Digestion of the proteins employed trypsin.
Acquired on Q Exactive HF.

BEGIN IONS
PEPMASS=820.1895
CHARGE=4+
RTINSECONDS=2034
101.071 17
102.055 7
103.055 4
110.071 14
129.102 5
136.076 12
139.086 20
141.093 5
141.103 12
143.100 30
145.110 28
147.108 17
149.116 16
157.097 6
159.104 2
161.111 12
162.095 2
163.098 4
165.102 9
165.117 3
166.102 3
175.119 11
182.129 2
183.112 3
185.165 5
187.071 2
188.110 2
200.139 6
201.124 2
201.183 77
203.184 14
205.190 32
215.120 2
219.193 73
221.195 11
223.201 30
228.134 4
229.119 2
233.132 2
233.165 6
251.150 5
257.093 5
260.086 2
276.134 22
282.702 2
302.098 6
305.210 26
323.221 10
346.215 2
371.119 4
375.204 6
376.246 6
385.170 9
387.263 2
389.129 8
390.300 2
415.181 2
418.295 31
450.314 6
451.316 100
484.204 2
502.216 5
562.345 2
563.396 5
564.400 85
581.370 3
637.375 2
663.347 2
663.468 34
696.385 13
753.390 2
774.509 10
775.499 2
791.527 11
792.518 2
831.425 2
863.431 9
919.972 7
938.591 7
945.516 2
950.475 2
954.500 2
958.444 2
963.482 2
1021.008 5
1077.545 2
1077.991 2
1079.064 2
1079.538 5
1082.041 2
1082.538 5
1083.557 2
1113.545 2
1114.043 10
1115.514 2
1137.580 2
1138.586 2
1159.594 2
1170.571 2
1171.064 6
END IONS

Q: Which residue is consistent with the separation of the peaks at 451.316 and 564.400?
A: A difference of 113.084 is observed; it matches leucine or isoleucine (L/I), residue mass 113.084.

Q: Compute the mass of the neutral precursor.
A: Take the m/z, subtract 1.00728, multiply what remains by 4, and you get 3276.729 Da.

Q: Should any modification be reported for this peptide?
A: Yes; an iTRAQ 8-plex tag on the N-terminus, oxidation on M4, an iTRAQ 8-plex tag on K6, deamidation on N12 and an iTRAQ 8-plex tag on K20.

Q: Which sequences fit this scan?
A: (itraq8)-IYDM(ox)DK(itraq8)DGYISN(deam)GELFQVLK(itraq8)
Match probability: 95%
Runners-up: none in contention

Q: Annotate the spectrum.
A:
ion	m/z
immonium Q	101.071
immonium E	102.055
immonium Y	136.076
internal SN(deam)G	260.086
y(2)(2+)	282.702
internal N(deam)GE	302.098
intact tag	305.210
internal FQV	375.204
internal SN(deam)GE	389.129
a(1)	390.300
internal N(deam)GEL	415.181
b(1)	418.295
y(1)	451.316
y(2)	564.400
y(3)	663.468
b(3)	696.385
b(7)(2+)	753.390
y(4)	791.527
b(9)(2+)	863.431
b(10)(2+)	919.972
y(5)	938.591
b(5)	958.444
b(11)(2+)	963.482
b(12)(2+)	1021.008
b(14)(2+)	1114.043
b(15)(2+)	1170.571
b(15)(2+) isotope	1171.064

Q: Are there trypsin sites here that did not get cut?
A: Uncut after K6; total 1.

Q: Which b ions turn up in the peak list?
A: b1, b3, b5, b7, b9, b10, b11, b12, b14 and b15.